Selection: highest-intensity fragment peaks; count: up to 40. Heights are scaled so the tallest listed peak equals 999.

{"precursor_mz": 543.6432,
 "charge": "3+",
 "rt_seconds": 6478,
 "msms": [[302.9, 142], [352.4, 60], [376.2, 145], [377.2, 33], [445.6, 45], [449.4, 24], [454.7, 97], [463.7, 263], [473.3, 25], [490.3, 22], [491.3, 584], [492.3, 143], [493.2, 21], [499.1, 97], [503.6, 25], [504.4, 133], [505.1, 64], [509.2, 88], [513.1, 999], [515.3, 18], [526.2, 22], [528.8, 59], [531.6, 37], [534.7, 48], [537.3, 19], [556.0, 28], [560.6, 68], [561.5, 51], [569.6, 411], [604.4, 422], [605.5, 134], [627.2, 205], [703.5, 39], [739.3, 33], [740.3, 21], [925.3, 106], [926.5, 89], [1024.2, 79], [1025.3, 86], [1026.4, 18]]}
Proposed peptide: [TMT6plex]-M[Oxidation]NIASPGTVHK[TMT6plex], probability 35% or [TMT6plex]-C[Carbamidomethyl]IVRHENNK[TMT6plex] with an M+1 precursor, probability 25%
More than one peptide fits the precursor and some of the fragments.
Observed mass: 1627.908 Da
What each peak is for the first candidate: y1 (376.2); y9 2+ (569.6); b2 (491.3); b3 (604.4); b3 2+ (302.9); b8 2+ (509.2); y8-H2O 2+ (504.4); b2-H2O (473.3); y2 or y8 2+ (513.1); y10 2+ or b10 2+ (627.2); b2 M+1 (492.3); b3 M+1 (605.5)

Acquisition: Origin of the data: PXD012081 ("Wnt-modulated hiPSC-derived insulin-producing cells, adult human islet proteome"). The sample derives from Homo sapiens. Sample details: run type: fraction series; material: hiPSC-derived pancreatic endocrine cells and adult pancreatic islets (mixed in TMT pool); extract: basic pH reversed-phase peptide fraction. Cleaved with trypsin. Recorded with CID fragmentation (instrument: Orbitrap Fusion). MS2 resolution: low (0.5 m/z tolerance).